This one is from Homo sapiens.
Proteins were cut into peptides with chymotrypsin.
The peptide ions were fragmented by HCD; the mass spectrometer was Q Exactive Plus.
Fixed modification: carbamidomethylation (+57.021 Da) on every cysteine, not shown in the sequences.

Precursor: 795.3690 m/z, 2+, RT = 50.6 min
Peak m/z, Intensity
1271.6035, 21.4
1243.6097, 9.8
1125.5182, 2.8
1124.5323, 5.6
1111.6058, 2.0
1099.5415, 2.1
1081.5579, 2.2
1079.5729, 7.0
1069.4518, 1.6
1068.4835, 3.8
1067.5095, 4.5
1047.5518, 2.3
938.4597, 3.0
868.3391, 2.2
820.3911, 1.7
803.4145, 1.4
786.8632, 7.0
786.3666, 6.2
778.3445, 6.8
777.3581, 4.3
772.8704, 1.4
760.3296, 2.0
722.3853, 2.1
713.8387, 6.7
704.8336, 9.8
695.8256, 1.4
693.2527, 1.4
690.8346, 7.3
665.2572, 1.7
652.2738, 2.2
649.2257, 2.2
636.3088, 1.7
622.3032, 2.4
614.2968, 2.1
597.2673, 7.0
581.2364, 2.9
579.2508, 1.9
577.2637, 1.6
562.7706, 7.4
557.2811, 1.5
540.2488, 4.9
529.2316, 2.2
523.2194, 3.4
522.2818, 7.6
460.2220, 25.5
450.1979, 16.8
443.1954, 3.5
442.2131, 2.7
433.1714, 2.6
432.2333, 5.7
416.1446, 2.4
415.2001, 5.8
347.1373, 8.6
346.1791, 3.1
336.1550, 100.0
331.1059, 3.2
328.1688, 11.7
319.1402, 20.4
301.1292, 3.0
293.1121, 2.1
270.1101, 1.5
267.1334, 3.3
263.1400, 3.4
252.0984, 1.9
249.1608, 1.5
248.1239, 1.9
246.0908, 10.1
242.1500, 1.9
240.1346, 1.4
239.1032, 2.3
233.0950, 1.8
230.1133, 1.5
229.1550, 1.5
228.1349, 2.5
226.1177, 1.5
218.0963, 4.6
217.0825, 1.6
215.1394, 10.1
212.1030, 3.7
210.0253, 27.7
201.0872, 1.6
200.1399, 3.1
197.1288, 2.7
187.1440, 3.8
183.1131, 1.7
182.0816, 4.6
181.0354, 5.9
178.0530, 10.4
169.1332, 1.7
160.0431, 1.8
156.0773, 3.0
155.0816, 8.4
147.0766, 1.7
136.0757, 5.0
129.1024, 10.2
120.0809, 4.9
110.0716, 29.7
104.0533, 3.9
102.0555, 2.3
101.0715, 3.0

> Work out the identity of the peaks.
y1+ = 182.0816; y2+ = 319.1402; y5+ = 652.2738; y7+ = 868.3391; b4+ = 522.2818; b6+ = 722.3853; b8+ = 938.4597; b9+ = 1067.5095; b10+ = 1124.5323; b10++ = 562.7706; b11+ = 1271.6035; b11++ = 636.3088; b12++ = 704.8336; y2-H2O+ = 301.1292; b12-H2O++ = 695.8256; a11+ = 1243.6097; p-H2O++ = 786.3666; p-NH3++ = 786.8632; imm E = 102.0555; imm H = 110.0716; imm F = 120.0809; imm Y = 136.0757

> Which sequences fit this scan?
RLHDSISEEGFHY
ID confidence: 0.99